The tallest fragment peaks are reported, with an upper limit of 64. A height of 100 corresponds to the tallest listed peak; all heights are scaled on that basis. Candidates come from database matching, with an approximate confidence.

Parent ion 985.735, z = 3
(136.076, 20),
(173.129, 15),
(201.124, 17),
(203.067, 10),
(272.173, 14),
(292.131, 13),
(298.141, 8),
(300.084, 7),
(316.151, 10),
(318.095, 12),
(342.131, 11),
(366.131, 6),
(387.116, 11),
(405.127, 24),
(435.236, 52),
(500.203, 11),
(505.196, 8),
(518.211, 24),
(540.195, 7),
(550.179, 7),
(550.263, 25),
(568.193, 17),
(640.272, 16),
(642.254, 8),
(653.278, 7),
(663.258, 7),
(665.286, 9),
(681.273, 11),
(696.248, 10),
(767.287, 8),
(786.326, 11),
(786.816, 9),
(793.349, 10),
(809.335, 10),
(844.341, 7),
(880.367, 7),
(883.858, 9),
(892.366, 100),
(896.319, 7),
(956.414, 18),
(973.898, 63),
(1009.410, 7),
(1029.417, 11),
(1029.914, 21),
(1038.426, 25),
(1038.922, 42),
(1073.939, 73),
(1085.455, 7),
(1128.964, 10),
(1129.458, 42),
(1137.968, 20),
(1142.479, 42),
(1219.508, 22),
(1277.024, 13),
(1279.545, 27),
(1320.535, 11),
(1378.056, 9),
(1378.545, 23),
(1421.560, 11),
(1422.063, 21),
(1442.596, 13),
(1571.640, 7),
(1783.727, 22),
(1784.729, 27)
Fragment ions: y2 = 272.17, y3 = 435.24, y4 = 550.26, y5 = 665.29, y6 = 793.35, y7 = 956.41, y8 = 1085.46, y9 = 1142.48, y10 = 1279.55, y10++ = 640.27, y11 = 1442.60, y12 = 1571.64, y12++ = 786.33, y14 = 1783.73, y14++ = 892.37, y15++ = 973.90, y16++ = 1038.43, y17++ = 1073.94, y18++ = 1137.97, y19++ = 1219.51, y20++ = 1277.02, y21++ = 1320.54, y23++ = 1421.56, b2 = 201.12, b3 = 316.15, b5 = 518.21, b6 = 681.27, b7 = 809.34, b8 = 880.37, b9 = 1009.41, y14-NH3++ = 883.86, y16-H2O++ = 1029.42, y16-NH3++ = 1029.91, y18-H2O++ = 1128.96, y18-NH3++ = 1129.46, b3-H2O = 298.14, b5-H2O = 500.20, b6-H2O = 663.26, a2 = 173.13, a6 = 653.28, internal SD = 203.07, internal YQ = 292.13, internal DSD-H2O = 300.08, internal DSD = 318.10, internal PDE = 342.13, internal SDY = 366.13, internal SDSD = 405.13, internal EYPD = 505.20, internal PDEYH = 642.25, imm(Y) = 136.08, y16++ isotope = 1038.92, y23++ isotope = 1422.06, y14 isotope = 1784.73
Possible sequences:
1. ISDSDYQAEYPDEYHGEYQDDYPR, 0.99
Mods: none
Matched intensity: 90%
Cleavages seen: 21 of 23
Precursor neutral mass: 2954.183 Da

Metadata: Organism: Homo sapiens. Fragmented by HCD.